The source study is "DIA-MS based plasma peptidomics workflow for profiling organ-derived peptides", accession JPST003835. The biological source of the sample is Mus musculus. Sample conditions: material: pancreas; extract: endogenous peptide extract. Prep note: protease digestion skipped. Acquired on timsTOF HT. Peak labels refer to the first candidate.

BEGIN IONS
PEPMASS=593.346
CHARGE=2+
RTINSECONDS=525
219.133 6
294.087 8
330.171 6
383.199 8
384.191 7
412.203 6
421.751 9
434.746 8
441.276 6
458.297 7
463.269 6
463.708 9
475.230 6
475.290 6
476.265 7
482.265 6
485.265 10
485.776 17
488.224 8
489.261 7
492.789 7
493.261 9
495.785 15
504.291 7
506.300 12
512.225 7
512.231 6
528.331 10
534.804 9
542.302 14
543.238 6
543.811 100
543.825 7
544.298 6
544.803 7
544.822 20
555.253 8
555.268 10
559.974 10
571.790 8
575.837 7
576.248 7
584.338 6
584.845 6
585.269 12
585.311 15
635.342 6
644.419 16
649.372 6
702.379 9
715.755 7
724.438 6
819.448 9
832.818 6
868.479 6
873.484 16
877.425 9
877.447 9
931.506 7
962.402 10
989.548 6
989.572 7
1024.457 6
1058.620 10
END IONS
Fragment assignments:
mz,ion
219.133,y2
475.290,y4
819.448,y7
989.572,y9
543.811,y10++
482.265,b5
534.804,b10++
330.171,y3-NH3
584.338,p-H2O++
584.845,p-H2O++ isotope
Shortlist:
1. VPAVDKTKQTV (confident, 99%)
Matched intensity: 25%
Bonds covered: 7 of 10
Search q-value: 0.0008
Protein: Bile salt-activated lipase (Cel, Q64285)
Residues the ladder does not order: A3-V4, K6-T7, K8-Q9